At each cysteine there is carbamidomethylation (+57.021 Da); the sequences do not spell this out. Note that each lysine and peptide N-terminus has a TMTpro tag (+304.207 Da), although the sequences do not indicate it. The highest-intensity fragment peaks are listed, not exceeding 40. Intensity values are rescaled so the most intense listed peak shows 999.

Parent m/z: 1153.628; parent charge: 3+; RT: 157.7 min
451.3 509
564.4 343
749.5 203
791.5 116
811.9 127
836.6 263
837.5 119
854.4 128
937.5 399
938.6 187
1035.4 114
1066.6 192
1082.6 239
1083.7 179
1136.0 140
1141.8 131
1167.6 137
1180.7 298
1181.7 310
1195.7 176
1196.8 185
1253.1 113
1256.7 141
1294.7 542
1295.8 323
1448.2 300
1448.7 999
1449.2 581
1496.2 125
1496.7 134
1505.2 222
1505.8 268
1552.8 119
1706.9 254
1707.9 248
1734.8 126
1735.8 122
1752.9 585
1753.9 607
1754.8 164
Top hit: LGSTQSGFLVEESLPLSELTETSNALK - 99%
PTMs: only the fixed ones | Bonds covered: 15 of 26 | Protein's organism: Homo sapiens | Stretches of unproven order: L1-S3, T4-Q5, S6-F8, S13-L14, P15-L16, S17-L19, N24-A25
Peak identities: 451.3: y1 +K | 564.4: y2 +L | 749.5: y4 +NA | 836.6: y5 +S | 937.5: y6 +T | 1066.6: y7 +E | 1167.6: y8 +T | 1496.7: y11 +SEL | 1706.9: y13 +PL | 854.4: y13^2 | 1449.2: y24^2 | 791.5: b5 | 1082.6: b8 +SGF | 1195.7: b9 +L | 1294.7: b10 +V | 1552.8: b12 +EE | 1752.9: b14 +SL | 1448.7: b25^2 | 1505.2: b26^2 +L | 1734.8: b14-18 | 811.9: b13-18^2 or b13-17^2 | 837.5: y5 13C | 938.6: y6 13C | 1083.7: b8 13C | 1295.8: b10 13C | 1707.9: y13 13C | 1735.8: b14-18 13C | 1753.9: b14 13C

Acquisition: Sample origin: Homo sapiens. Experimental condition: strain: Ramos; material: cells; extract: streptavidin enrichment of probe-labelled proteins (protein-directed ABPP); method: TMT multiplex, MS3, Orbitrap; multiplexed conditions: DMSO or competitors FWG-1A, FWG-1B, FWG-2A, FWG-2B (50 µM, 3 h) followed by alkyne probes FWG-3A, FWG-3B, FWG-4A, FWG-4B (10 µM, 1 h); fraction: 07. Digestion: trypsin. MS/MS fragmentation: CID. The fragment scans are low resolution (about ±0.5 m/z).